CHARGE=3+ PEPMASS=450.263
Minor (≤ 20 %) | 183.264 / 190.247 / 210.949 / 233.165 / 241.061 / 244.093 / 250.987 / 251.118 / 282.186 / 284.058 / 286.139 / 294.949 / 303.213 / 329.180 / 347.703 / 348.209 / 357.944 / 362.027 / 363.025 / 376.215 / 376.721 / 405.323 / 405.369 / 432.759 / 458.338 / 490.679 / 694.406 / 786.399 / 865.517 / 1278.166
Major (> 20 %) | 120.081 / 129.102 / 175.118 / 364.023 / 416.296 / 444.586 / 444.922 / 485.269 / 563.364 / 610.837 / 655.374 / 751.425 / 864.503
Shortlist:
1) KADGLLGMFLKR, probability 99%
Elemental formula: C61H105N17O15S
Calculated monoisotopic mass: 1347.7697 Da
Matched intensity: 70%
Protein: ER membrane protein complex subunit 1 (EMC1, Q8N766)
Organism: Homo sapiens
Measured neutral mass: 1347.767 Da
Stretches of unproven order: A2-L5
Fragment assignments: 175.118 = y1; 303.213 = y2; 416.296 = y3; 563.364 = y4; 282.186 = y4(2+); 694.406 = y5; 347.703 = y5(2+); 751.425 = y6; 376.215 = y6(2+); 864.503 = y7; 432.759 = y7(2+); 610.837 = y11(2+); 485.269 = b5; 655.374 = b7; 444.586 = precursor-NH3(3+); 244.093 = int(ADG); 286.139 = int(DGL); 120.081 = imm(F); 444.922 = precursor-NH3(3+) M+1

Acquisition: Species of origin: Homo sapiens. Proteins were subjected to digestion with trypsin. Fragmentation used: HCD.